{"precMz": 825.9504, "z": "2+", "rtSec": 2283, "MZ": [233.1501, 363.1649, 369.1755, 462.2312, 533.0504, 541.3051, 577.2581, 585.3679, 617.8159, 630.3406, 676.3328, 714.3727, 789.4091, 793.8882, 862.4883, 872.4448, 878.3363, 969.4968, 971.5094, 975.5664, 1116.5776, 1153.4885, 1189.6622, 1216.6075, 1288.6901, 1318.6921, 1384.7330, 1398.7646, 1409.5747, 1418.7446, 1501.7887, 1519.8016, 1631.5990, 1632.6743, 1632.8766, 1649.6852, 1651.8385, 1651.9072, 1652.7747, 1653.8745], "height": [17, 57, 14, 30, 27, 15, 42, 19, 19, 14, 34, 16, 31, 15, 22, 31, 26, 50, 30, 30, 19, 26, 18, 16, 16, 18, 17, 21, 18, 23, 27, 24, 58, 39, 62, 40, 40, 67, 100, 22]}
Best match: YAQVDVIKSETIATL
Reliability: 99%
Modifications: none
Precursor error: -0.8 ppm
Cleavages seen: 8 of 14
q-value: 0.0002
Taxon: Escherichia coli
Neutral mass: 1649.886 Da
Specificity: one end was not made by the enzyme
Order taken from the database: Y1-Q3, K8-T11, I12-A13
Peak assignments:
y2	233.1501
y8	862.4883
y9	975.5664
y11	1189.6622
b3	363.1649
b4	462.2312
b5	577.2581
b6	676.3328
b7	789.4091
b11^2	617.8159
b13	1418.7446
b14	1519.8016
y13-H2O	1398.7646
b11-H2O	1216.6075
b14-H2O	1501.7887

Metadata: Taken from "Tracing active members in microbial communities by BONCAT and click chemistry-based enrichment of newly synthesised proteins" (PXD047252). Organisms in this study: Saccharomyces cerevisiae and Escherichia coli str. K-12 substr. W3110. Sample details: extract: newly synthesised protein eluate (amino acid-blocked streptavidin beads). Protein digestion was performed with trypsin. Spectra were acquired on Bruker Daltonics timsTOF series.